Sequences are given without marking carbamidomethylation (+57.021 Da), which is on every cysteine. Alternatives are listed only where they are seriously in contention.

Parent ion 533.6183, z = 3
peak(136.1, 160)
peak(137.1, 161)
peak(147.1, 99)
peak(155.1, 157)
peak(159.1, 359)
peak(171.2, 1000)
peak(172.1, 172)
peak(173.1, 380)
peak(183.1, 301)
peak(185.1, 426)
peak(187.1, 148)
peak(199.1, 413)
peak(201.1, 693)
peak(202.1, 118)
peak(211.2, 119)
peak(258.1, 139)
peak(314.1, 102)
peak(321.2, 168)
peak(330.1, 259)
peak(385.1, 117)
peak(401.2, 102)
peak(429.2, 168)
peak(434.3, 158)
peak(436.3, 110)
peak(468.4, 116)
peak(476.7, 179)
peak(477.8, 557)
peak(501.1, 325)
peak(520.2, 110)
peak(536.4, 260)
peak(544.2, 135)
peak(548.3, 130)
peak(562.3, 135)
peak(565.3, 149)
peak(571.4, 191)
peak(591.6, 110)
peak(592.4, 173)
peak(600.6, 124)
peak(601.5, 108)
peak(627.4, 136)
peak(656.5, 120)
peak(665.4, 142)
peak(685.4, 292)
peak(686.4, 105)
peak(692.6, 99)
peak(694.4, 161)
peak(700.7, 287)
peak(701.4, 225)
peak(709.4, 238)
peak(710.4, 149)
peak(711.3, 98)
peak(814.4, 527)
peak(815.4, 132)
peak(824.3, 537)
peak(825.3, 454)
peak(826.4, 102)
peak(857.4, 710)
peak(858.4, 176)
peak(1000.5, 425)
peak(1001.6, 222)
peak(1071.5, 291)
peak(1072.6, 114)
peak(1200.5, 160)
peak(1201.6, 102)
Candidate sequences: {"VVAEEAWENHLK[+8.0142]R[+10.0083]": 0.99}
Mods: a heavy SILAC label on K12 and a heavy SILAC label on R13
Formula: C58[13C]12H109N15[15N]6O21
Backbone bonds with an ion: 11 of 12
Species: Homo sapiens
Neutral mass: 1597.833 Da
Order taken from the database: none
Labelled peaks: 159.1 = W immonium | 171.2 = a2 | 185.1 = y1 | 199.1 = b2 | 321.2 = y2 | 401.2 = y9^3+ | 434.3 = y3 | 501.1 = y7^2+ | 536.4 = y8^2+ | 571.4 = y4 | 656.5 = y10-18^2+ | 665.4 = y10^2+ | 685.4 = y5 | 686.4 = y5 iso1 | 700.7 = y11^2+ | 814.4 = y6 | 815.4 = y6 iso1 | 1000.5 = y7 | 1001.6 = y7 iso1 | 1071.5 = y8 | 1072.6 = y8 iso1 | 1200.5 = y9 | 1201.6 = y9 iso1

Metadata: Sample: Homo sapiens. MS used: Orbitrap Fusion. Expect fragment mass errors of up to 0.5 m/z.